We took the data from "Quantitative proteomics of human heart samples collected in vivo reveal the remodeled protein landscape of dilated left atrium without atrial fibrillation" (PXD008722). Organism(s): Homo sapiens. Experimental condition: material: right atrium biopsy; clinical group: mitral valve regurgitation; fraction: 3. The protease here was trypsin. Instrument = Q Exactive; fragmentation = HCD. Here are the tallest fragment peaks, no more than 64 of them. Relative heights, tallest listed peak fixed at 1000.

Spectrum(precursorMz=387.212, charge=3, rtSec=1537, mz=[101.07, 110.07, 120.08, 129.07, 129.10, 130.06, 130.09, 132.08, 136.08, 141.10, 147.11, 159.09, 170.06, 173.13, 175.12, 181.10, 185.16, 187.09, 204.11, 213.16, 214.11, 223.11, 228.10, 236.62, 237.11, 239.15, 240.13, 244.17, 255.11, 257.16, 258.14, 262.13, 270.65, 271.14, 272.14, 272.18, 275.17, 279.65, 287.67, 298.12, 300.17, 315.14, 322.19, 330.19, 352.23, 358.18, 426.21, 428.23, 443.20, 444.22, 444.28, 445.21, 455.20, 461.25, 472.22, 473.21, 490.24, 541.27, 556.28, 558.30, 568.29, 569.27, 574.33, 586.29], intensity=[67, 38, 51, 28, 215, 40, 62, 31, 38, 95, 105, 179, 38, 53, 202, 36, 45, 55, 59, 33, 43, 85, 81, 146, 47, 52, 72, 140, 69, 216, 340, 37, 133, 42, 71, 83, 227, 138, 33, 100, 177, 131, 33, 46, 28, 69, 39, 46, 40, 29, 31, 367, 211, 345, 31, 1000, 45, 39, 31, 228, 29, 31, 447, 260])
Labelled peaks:
* 147.11 = y1
* 275.17 = y2
* 461.25 = y3
* 574.33 = y4
* 287.67 = y4 2+
* 272.14 = b2
* 473.21 = b4
* 237.11 = b4 2+
* 586.29 = b5
* 129.10 = y1-H2O
* 130.09 = y1-NH3
* 257.16 = y2-H2O
* 258.14 = y2-NH3
* 444.22 = y3-NH3
* 255.11 = b2-NH3
* 455.20 = b4-H2O
* 228.10 = b4-H2O 2+
* 568.29 = b5-H2O
* 569.27 = b5-NH3
* 358.18 = a3
* 445.21 = a4
* 558.30 = a5
* 272.18 = LW-CO internal
* 300.17 = LW internal
* 315.14 = WQ internal
* 428.23 = LWQ internal
* 101.07 = immonium Q
* 159.09 = immonium W
Match: DRNSILWQK, 99%
Calculated mass: 1158.6146 Da
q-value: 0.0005
Source protein: Titin (TTN, Q8WZ42)
Position in protein: 27637-27645
Organism: Homo sapiens
Measured neutral mass: 1158.614 Da
Order taken from the database: D1-R2, N3-S4